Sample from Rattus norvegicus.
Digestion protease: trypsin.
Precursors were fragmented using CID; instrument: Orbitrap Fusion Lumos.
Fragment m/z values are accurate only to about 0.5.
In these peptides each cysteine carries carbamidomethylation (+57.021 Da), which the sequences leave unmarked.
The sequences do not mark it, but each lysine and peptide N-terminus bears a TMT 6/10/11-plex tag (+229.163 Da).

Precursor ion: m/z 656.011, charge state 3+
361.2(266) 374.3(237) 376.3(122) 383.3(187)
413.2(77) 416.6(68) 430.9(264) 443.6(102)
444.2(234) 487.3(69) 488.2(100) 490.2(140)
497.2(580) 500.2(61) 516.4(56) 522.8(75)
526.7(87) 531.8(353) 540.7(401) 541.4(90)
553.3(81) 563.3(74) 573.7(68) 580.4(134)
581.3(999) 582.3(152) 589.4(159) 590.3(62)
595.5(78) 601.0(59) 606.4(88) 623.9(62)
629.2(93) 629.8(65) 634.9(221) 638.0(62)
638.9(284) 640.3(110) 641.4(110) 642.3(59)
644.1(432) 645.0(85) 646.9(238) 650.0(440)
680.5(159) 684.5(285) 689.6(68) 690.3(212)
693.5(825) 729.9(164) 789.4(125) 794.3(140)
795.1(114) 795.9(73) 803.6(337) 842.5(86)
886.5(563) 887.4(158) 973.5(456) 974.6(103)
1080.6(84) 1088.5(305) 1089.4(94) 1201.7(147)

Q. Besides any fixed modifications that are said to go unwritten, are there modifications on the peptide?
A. No.

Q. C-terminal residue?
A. The residue is arginine (R).

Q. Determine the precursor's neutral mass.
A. Result 1965.011 Da; calc: (m/z − 1.00728) × 3.

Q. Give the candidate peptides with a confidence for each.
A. VDHPSLDSPVTVEWR (99%)

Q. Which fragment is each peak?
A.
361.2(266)[y2] 374.3(237)[unknown] 376.3(122)[unknown] 383.3(187)[b5²⁺]
413.2(77)[unknown] 416.6(68)[unknown] 430.9(264)[unknown] 443.6(102)[y7²⁺]
444.2(234)[unknown] 487.3(69)[y8²⁺] 488.2(100)[unknown] 490.2(140)[y3]
497.2(580)[b7²⁺] 500.2(61)[unknown] 516.4(56)[unknown] 522.8(75)[unknown]
526.7(87)[unknown] 531.8(353)[b8-H2O²⁺] 540.7(401)[b8²⁺] 541.4(90)[unknown]
553.3(81)[a3] 563.3(74)[b3-H2O] 573.7(68)[unknown] 580.4(134)[b9-H2O²⁺]
581.3(999)[b3] 582.3(152)[b3 M+1] 589.4(159)[y4 or b9²⁺] 590.3(62)[unknown]
595.5(78)[unknown] 601.0(59)[unknown] 606.4(88)[unknown] 623.9(62)[unknown]
629.2(93)[unknown] 629.8(65)[b10-H2O²⁺] 634.9(221)[unknown] 638.0(62)[unknown]
638.9(284)[b10²⁺] 640.3(110)[unknown] 641.4(110)[unknown] 642.3(59)[unknown]
644.1(432)[unknown] 645.0(85)[unknown] 646.9(238)[unknown] 650.0(440)[prec-H2O³⁺]
680.5(159)[b11-H2O²⁺] 684.5(285)[y12-H2O²⁺] 689.6(68)[b11²⁺] 690.3(212)[y5]
693.5(825)[y12²⁺] 729.9(164)[b12-H2O²⁺] 789.4(125)[y6] 794.3(140)[unknown]
795.1(114)[unknown] 795.9(73)[unknown] 803.6(337)[b13²⁺] 842.5(86)[unknown]
886.5(563)[y7] 887.4(158)[y7 M+1] 973.5(456)[y8] 974.6(103)[y8 M+1]
1080.6(84)[b8] 1088.5(305)[y9] 1089.4(94)[y9 M+1] 1201.7(147)[y10]

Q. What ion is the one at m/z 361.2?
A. Ion: y2. m/z: 361.2. Corresponds to the last 2 residues (WR), charge 1+.